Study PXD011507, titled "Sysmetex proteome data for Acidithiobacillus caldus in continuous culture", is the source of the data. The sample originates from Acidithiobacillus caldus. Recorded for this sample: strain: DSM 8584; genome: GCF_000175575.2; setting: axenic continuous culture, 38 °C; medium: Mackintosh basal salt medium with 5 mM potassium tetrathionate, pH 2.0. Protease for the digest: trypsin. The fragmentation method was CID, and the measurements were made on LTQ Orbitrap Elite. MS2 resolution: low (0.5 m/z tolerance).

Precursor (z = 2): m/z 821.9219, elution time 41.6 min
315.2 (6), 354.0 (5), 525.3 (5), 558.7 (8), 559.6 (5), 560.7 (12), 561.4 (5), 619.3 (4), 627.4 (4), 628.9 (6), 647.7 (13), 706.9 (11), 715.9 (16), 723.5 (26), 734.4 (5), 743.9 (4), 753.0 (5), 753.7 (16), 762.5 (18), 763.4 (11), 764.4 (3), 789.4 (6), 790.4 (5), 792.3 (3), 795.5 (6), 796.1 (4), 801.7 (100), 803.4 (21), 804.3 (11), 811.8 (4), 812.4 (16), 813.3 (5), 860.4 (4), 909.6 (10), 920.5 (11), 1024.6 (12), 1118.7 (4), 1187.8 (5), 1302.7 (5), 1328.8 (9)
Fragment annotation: y3 = 315.2, y5 = 525.3, y7 = 723.5, y9 = 909.6, y10 = 1024.6, y12 = 1302.7, y13^2+ = 715.9, b5 = 619.3, b6 = 734.4, b8 = 920.5, b10 = 1118.7, b12 = 1328.8, y13-18^2+ = 706.9
Assignment: LVQDYDGEPTPLPAK, 0.99
Elemental formula: C74H115N17O25; Calculated mass: 1641.8250 Da; Error: +2.6 ppm; Share of listed intensity explained: 29%; Cleavages seen: 7 of 14; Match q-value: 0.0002; From protein: Leucine--tRNA ligase (leuS, A0A1E7Z045); Measured neutral mass: 1641.829 Da; Stretches of unproven order: L1-V2, D4-Y5, G7-E8, P9-T10, P11-L12, P13-K15